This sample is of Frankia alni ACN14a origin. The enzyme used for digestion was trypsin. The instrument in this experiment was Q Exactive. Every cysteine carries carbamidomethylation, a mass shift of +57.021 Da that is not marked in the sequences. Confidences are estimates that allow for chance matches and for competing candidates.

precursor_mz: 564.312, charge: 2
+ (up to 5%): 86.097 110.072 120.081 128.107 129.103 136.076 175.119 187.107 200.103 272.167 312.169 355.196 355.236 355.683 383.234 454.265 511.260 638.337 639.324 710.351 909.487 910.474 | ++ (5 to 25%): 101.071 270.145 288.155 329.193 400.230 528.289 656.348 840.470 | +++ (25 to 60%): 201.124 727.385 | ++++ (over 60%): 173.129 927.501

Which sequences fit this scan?
TVSLAQQAGPR (confident)

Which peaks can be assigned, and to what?
m/z 86.097: immonium L/I
m/z 101.071: immonium Q
m/z 173.129: a2
m/z 175.119: y1
m/z 187.107: internal VS
m/z 200.103: internal AQ
m/z 201.124: b2
m/z 270.145: b3-H2O
m/z 288.155: b3
m/z 312.169: y3-NH3
m/z 329.193: y3
m/z 355.683: y7-NH3++
m/z 400.230: y4
m/z 454.265: b5-H2O
m/z 511.260: y5-NH3
m/z 528.289: y5
m/z 639.324: y6-NH3
m/z 656.348: y6
m/z 727.385: y7
m/z 840.470: y8
m/z 909.487: y9-H2O
m/z 910.474: y9-NH3
m/z 927.501: y9

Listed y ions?
y1, y3, y4, y5, y6, y7, y8 and y9.

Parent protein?
Mixed type I polyketide synthase-non ribosomal peptide synthetase (FRAAL1880, Q0RPK1), residues 644 to 654.